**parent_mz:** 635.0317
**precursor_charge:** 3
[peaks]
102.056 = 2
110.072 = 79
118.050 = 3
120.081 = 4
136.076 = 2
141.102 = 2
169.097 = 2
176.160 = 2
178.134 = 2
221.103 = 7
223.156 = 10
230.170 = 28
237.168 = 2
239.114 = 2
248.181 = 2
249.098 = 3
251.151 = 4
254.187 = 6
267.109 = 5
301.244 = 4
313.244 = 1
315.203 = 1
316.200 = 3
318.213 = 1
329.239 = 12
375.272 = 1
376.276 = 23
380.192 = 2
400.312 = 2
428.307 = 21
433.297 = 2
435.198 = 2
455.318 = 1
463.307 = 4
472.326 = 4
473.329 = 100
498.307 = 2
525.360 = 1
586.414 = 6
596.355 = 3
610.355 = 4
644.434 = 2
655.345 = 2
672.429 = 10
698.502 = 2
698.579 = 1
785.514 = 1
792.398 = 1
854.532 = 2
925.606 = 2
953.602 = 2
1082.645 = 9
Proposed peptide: [+229.1629]-VVPFIS[+79.9663]VEHIPK[+229.1629] (confident, 99%)
Formula: C82[13C]8H146N17[15N]2O23P | Precursor error: -2.8 ppm | Explained intensity: 85% | Bonds covered: 8 of 11 | Observed mass: 1902.073 Da
Peak labels: 102.056 [imm E], 110.072 [imm H], 120.081 [imm F], 223.156 [int. HI-CO], 230.170 [cleaved tag], 237.168 [y2 2+], 239.114 [int. EH-CO], 249.098 [int. EH-H2O], 251.151 [int. HI], 267.109 [int. EH], 301.244 [a1], 329.239 [b1], 376.276 [y1], 380.192 [int. EHI], 400.312 [a2], 428.307 [b2], 455.318 [y2-H2O], 473.329 [y2], 525.360 [b3], 586.414 [y3], 610.355 [b9-H3PO4 2+], 644.434 [a4], 672.429 [b4], 785.514 [b5], 854.532 [b6-H3PO4], 953.602 [b7-H3PO4], 1082.645 [b8-H3PO4]

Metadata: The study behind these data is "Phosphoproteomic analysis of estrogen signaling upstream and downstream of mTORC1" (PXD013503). organism=Homo sapiens. Data acquired on Q Exactive.